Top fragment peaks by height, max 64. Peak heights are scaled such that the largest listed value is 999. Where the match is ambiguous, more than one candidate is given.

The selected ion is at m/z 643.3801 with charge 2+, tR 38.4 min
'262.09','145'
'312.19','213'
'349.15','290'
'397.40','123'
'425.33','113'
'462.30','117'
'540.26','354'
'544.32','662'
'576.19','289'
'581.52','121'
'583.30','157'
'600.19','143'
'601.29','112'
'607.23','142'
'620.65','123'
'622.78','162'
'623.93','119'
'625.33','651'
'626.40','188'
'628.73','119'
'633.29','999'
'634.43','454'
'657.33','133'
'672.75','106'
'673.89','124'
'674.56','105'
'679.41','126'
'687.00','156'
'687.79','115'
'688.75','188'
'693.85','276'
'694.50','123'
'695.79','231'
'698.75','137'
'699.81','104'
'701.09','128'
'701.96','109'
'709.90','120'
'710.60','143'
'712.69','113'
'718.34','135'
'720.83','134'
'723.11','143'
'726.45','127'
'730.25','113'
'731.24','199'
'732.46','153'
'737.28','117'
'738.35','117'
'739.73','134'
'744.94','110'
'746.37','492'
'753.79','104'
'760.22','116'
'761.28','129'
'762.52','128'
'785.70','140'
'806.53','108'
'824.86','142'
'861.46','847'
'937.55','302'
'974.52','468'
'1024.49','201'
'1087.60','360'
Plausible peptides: {"VVLLDLGNLSSR": 0.99}
Mods: none | Chemical formula: C56H100N16O18 | Matched intensity: 45% | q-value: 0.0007 | Protein: PB1 domain-containing protein (MHJ_0662, Q4A926) | Residues: 522-533 | Measured neutral mass: 1284.746 Da
What each peak is:
- 262.09: y2
- 312.19: b3
- 349.15: y3
- 425.33: b4
- 462.30: y4
- 540.26: b5
- 544.32: y10²⁺
- 576.19: y5
- 633.29: y6
- 746.37: y7
- 806.53: b8-H2O
- 861.46: y8
- 937.55: b9
- 974.52: y9
- 1024.49: b10
- 1087.60: y10

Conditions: The study's record names Mesomycoplasma hyopneumoniae J and Mesomycoplasma hyopneumoniae 7448. Digestion of the proteins employed trypsin. The instrument was LTQ Orbitrap Elite, and the fragmentation method was CID. Low-resolution MS/MS; allow 0.5 m/z on fragment masses.